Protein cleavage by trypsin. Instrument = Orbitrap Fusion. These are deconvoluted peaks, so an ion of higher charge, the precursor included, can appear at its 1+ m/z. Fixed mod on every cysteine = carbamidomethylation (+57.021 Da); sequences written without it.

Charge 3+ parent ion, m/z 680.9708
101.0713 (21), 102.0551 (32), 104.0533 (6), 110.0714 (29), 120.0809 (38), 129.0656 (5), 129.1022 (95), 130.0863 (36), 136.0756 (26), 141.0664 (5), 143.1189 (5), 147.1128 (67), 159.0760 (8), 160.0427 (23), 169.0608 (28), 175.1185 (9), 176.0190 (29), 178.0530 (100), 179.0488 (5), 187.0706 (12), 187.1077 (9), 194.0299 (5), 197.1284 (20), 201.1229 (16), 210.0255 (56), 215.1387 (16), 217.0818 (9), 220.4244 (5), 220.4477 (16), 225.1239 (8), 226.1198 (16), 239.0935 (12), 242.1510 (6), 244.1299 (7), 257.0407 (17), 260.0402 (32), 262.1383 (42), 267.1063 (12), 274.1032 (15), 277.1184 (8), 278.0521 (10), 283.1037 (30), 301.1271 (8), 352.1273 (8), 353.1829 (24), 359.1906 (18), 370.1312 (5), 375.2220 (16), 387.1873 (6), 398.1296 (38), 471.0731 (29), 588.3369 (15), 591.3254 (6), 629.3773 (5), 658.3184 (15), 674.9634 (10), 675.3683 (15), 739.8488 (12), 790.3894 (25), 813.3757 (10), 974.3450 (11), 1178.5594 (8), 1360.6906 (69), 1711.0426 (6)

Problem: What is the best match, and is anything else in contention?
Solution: EGNDFYHEMKDSNVLDK, 99%

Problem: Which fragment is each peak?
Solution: 102.0551 a1, 104.0533 immonium M, 110.0714 immonium H, 120.0809 immonium F, 129.1022 y1-H2O, 130.0863 y1-NH3, 136.0756 immonium Y, 147.1128 y1, 159.0760 a2, 169.0608 b2-H2O, 187.0706 b2, 244.1299 y2-H2O, 262.1383 y2, 267.1063 HE internal, 283.1037 b3-H2O, 301.1271 YH internal, 375.2220 y3, 387.1873 y7-NH3++, 398.1296 b4-H2O, 588.3369 y5, 658.3184 y11++, 674.9634 parent-H2O+++, 675.3683 y6, 739.8488 y12++, 790.3894 y7, 813.3757 y13++, 974.3450 b8-H2O, 1178.5594 y10